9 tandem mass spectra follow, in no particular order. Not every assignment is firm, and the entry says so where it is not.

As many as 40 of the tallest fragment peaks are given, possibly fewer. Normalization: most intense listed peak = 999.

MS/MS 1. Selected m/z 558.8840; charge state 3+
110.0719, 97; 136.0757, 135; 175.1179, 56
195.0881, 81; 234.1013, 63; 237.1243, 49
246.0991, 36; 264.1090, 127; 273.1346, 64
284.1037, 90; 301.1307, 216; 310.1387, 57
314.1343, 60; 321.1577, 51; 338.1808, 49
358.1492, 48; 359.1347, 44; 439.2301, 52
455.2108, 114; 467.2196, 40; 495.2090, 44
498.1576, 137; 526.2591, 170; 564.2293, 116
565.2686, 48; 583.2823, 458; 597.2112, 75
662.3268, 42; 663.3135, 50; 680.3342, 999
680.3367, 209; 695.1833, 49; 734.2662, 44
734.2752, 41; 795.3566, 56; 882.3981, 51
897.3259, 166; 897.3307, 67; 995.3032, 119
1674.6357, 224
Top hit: YHGHS(ph)MSDPGSTYR
Reliability: 95%
Other possibilities: none
Modified residues: phosphorylation on S5
Observed mass: 1673.630 Da
Residues whose order the peaks leave open: Y1-H2, S5-M6
Matched peaks:
mz,ion
175.1179,y1
338.1808,y2
439.2301,y3
526.2591,y4
583.2823,y5
680.3367,y6
795.3566,y7
882.3981,y8
301.1307,b2
358.1492,b3
495.2090,b4
995.3032,b8
498.1576,b8++
321.1577,y2-NH3
565.2686,y5-H2O
662.3268,y6-H2O
663.3135,y6-NH3
564.2293,b5-H3PO4
897.3307,b8-H3PO4
273.1346,a2
1674.6357,prec
195.0881,HG internal
110.0719,immonium H
136.0757,immonium Y

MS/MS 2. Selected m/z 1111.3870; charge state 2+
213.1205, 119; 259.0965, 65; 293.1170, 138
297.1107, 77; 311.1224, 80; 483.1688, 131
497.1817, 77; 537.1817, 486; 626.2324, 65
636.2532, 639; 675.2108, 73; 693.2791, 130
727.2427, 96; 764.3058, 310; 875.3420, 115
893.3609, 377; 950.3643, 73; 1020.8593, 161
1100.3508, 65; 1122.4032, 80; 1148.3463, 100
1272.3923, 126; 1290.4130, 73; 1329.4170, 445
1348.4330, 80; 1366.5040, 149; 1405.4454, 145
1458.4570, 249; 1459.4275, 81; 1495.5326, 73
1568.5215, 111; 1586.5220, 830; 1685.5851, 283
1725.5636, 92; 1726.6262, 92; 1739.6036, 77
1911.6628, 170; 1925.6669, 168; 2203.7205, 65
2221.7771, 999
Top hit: DYEEVGAEGGDDEEDEGEDY
Reliability: 85%
Other possibilities: DYEEVGAEGGDDEDDEGEEY, probability 15%
Another sequence also explains some of the peaks.
Modified residues: none
Observed mass: 2220.759 Da
Residues whose order the peaks leave open: D1-E4, G10-D11, D12-E13, D15-E16, G17-E18, D19-Y20
Matched peaks, taking the likeliest candidate:
mz,ion
297.1107,y2
483.1688,y4
727.2427,y6
1100.3508,y9
1272.3923,y11
1329.4170,y12
1458.4570,y13
1586.5220,y15
1685.5851,y16
537.1817,b4
636.2532,b5
693.2791,b6
764.3058,b7
893.3609,b8
950.3643,b9
1122.4032,b11
1366.5040,b13
1495.5326,b14
1739.6036,b16
1925.6669,b18
1568.5215,y15-H2O
875.3420,b8-H2O
2221.7771,prec

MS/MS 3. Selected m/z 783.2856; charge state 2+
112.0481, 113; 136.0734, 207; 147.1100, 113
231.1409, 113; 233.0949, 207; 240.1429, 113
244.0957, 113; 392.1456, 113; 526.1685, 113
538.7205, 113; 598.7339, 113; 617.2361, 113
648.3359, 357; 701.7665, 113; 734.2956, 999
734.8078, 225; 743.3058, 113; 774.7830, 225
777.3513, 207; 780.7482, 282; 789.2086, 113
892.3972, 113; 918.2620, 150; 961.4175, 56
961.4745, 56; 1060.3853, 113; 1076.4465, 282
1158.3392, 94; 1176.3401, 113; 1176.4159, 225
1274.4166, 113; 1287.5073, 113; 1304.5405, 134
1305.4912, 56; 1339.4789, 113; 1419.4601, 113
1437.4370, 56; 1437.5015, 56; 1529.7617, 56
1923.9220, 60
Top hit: YGGNDS(ph)DEDEEKK
Reliability: 95%
Other possibilities: none
Modified residues: phosphorylation on S6
Observed mass: 1564.557 Da
Residues whose order the peaks leave open: G2-S6, D9-K12
Matched peaks:
mz,ion
147.1100,y1
777.3513,y6
892.3972,y7
701.7665,y12++
789.2086,b7
918.2620,b8
1419.4601,b12
961.4175,y8-H3PO4
1076.4465,y9-H3PO4
538.7205,y9-H3PO4++
1304.5405,y12-H3PO4
734.2956,prec-H3PO4++
774.7830,prec-NH3++
136.0734,immonium Y

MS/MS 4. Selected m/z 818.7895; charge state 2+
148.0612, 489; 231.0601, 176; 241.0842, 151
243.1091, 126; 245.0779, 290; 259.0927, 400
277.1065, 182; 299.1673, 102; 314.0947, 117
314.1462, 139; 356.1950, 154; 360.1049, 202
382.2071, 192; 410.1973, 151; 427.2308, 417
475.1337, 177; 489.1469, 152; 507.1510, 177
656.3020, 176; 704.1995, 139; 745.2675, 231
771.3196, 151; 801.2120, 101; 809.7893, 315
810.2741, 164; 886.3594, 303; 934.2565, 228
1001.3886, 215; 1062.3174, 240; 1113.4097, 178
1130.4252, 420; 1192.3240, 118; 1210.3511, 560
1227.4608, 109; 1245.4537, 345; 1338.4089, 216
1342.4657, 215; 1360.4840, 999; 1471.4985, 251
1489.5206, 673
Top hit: ALNGAGGDDDDEDDEE
Reliability: 99%
Other possibilities: none
Modified residues: none
Observed mass: 1635.564 Da
Residues whose order the peaks leave open: A1-N3, G6-D8
Matched peaks:
mz,ion
148.0612,y1
277.1065,y2
507.1510,y4
1210.3511,y11
1338.4089,y13
299.1673,b3
356.1950,b4
427.2308,b5
656.3020,b8
771.3196,b9
886.3594,b10
1001.3886,b11
1130.4252,b12
1245.4537,b13
1360.4840,b14
1489.5206,b15
259.0927,y2-H2O
489.1469,y4-H2O
1192.3240,y11-H2O
410.1973,b5-NH3
1113.4097,b12-NH3
1227.4608,b13-H2O
1342.4657,b14-H2O
1471.4985,b15-H2O
809.7893,prec-H2O++
810.2741,prec-NH3++
231.0601,DD internal
243.1091,NGA internal
245.0779,DE internal
360.1049,DDE internal
475.1337,DDDE internal

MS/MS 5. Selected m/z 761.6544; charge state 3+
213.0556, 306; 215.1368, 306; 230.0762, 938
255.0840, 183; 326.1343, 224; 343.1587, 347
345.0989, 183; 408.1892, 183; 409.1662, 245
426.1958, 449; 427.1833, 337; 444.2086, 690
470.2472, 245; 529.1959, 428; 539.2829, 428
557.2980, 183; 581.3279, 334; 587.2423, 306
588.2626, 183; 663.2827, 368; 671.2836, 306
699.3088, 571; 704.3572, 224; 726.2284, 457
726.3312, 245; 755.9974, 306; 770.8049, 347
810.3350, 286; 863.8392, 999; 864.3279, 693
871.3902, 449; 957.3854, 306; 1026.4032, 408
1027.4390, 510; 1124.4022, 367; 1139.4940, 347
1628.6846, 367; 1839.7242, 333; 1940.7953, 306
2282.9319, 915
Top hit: DNLTLWTSDIS(ph)EEGGDDAHK
Reliability: 95%
Other possibilities: none
Modified residues: phosphorylation on S11
Observed mass: 2281.941 Da
Residues whose order the peaks leave open: D1-N2, T7-I10, G14-K20
Matched peaks:
mz,ion
699.3088,y7
957.3854,y9
1124.4022,y10
770.8049,y14++
863.8392,y15++
1839.7242,y16
1940.7953,y17
1027.4390,y18++
230.0762,b2
343.1587,b3
444.2086,b4
557.2980,b5
810.3350,y8-H2O
1026.4032,y10-H3PO4
1139.4940,y11-H3PO4
671.2836,y13-H3PO4++
1628.6846,y15-H3PO4
871.3902,y16-H3PO4++
326.1343,b3-NH3
426.1958,b4-H2O
427.1833,b4-NH3
539.2829,b5-H2O

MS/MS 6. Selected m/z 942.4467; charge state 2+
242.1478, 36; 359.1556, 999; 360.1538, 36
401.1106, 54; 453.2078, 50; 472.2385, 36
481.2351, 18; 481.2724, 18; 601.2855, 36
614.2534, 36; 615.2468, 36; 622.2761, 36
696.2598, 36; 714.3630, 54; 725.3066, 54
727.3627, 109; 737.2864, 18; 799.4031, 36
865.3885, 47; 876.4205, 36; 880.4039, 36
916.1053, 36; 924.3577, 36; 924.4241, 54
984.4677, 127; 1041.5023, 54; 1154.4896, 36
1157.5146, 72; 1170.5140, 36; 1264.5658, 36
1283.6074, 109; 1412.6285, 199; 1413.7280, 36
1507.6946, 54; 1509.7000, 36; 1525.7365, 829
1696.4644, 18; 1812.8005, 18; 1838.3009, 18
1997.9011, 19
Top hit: DLQQEIQEGEIEIPEN
Reliability: 90%
Other possibilities: none
Modified residues: none
Observed mass: 1882.879 Da
Residues whose order the peaks leave open: D1-I6, Q7-E8, P14-N16
Matched peaks:
mz,ion
359.1556,y3
472.2385,y4
601.2855,y5
714.3630,y6
1157.5146,y10
727.3627,b6
984.4677,b8
1041.5023,b9
1170.5140,b10
1283.6074,b11
1412.6285,b12
1525.7365,b13
1509.7000,y13-H2O
242.1478,LQ internal

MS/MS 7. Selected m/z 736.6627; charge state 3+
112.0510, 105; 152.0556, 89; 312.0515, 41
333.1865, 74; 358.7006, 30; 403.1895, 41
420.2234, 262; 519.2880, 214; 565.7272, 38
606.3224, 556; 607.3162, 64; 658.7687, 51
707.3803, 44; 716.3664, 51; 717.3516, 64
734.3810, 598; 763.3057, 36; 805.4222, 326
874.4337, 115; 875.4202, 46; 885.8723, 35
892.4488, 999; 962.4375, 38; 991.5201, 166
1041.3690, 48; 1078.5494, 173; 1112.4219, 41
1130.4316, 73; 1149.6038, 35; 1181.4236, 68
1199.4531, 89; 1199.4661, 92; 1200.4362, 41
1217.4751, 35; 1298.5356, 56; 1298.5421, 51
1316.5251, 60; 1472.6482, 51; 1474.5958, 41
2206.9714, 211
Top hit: GNNGDVHS(ph)PTASVSAQSVSSAR
Reliability: 99%
Other possibilities: none
Modified residues: phosphorylation on S8
Observed mass: 2206.966 Da
Residues whose order the peaks leave open: G1-T10, S20-R22
Matched peaks:
mz,ion
333.1865,y3
420.2234,y4
519.2880,y5
606.3224,y6
734.3810,y7
805.4222,y8
892.4488,y9
991.5201,y10
1078.5494,y11
1149.6038,y12
1130.4316,b11
565.7272,b11++
1217.4751,b12
1316.5251,b13
658.7687,b13++
1474.5958,b15
403.1895,y4-NH3
716.3664,y7-H2O
717.3516,y7-NH3
874.4337,y9-H2O
875.4202,y9-NH3
763.3057,b8-H3PO4
1041.3690,b10-H2O
1112.4219,b11-H2O
1199.4531,b12-H2O
1200.4362,b12-NH3
1298.5356,b13-H2O
885.8723,b18-H2O++

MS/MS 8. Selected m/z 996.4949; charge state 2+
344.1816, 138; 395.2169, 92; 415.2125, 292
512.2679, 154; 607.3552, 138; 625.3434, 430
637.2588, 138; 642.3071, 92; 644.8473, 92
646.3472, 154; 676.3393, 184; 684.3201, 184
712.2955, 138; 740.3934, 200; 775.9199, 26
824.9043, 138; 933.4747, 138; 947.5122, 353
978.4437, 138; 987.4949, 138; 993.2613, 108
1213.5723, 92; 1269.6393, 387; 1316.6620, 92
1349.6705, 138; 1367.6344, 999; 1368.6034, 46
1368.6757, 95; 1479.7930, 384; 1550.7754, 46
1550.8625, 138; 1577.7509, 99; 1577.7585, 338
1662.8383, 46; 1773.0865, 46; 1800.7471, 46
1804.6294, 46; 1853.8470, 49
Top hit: TLEAPLPGS(ph)LSAVNNATTR
Reliability: 80%
Other possibilities: TLEAPLPGSLS(ph)AVNNATTR, probability 5%
Positional isomers that this scan does not fully resolve.
Observed mass: 1990.975 Da
Matched peaks, taking the likeliest candidate:
mz,ion
676.3393,y6
933.4747,y9
1213.5723,y11
1367.6344,y13
684.3201,y13++
1577.7585,y15
824.9043,y16++
344.1816,b3
415.2125,b4
512.2679,b5
625.3434,b6
1316.6620,b13
1269.6393,y13-H3PO4
1479.7930,y15-H3PO4
740.3934,y15-H3PO4++
775.9199,y16-H3PO4++
607.3552,b6-H2O
947.5122,prec-H3PO4++
987.4949,prec-H2O++

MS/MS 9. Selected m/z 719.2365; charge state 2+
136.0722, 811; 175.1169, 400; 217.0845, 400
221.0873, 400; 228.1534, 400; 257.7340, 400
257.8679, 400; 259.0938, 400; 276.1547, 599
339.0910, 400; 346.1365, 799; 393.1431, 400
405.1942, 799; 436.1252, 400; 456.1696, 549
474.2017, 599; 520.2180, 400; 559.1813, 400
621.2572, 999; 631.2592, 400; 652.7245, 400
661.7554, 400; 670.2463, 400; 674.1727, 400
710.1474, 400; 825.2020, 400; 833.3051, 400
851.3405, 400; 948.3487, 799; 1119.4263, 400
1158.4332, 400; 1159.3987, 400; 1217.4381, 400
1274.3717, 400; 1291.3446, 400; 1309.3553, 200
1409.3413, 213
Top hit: YGGNDS(ph)DEDEEK
Reliability: 99%
Other possibilities: none
Modified residues: phosphorylation on S6
Observed mass: 1436.458 Da
Residues whose order the peaks leave open: Y1-G2, G3-S6, D7-E8
Matched peaks:
mz,ion
276.1547,y2
405.1942,y3
520.2180,y4
221.0873,b2
674.1727,b6
1291.3446,b11
833.3051,y7-H3PO4
670.2463,prec-H3PO4++
136.0722,immonium Y

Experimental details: The analysed material came from Arabidopsis thaliana. Phosphopeptide-enriched protein digests from Arabidopsis plants analysed by LC-MS/MS on a TripleTOF 5600. Digestion: trypsin. Measurements were performed with TripleTOF 5600 as the instrument.